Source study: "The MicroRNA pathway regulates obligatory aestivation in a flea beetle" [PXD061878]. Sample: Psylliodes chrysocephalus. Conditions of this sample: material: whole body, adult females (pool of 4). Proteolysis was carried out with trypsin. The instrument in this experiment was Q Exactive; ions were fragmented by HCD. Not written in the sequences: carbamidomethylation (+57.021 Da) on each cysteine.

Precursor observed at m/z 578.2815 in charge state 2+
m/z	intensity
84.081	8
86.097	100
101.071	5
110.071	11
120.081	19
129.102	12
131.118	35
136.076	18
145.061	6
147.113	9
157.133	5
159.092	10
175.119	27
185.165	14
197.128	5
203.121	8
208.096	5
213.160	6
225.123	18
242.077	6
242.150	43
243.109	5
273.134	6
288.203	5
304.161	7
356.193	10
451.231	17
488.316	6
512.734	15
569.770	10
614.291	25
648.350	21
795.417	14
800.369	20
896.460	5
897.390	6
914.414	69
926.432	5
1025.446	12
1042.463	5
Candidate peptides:
  LQNWYFER - 99%
Modified residues: none
Monoisotopic mass: 1154.5509 Da
Error: -2.1 ppm
Bond coverage: 7 of 7
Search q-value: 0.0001
Protein: Proteasome-associated protein ECM29 homolog (PSYICH_LOCUS12830, A0A9P0D5U3)
Organism: Psylliodes chrysocephalus
Neutral mass: 1154.548 Da
Order not fixed by the main ion series: none
Peaks accounted for:
immonium L/I: 86.097
immonium Q: 101.071
immonium F: 120.081
immonium Y: 136.076
immonium W: 159.092
y1: 175.119
b2-NH3: 225.123
b2: 242.150
int. QN: 243.109
y2: 304.161
b3: 356.193
y3: 451.231
y7-H2O^2: 512.734
precursor-NH3^2: 569.770
y4: 614.291
y5: 800.369
y6-NH3: 897.390
y6: 914.414
y7-NH3: 1025.446
y7: 1042.463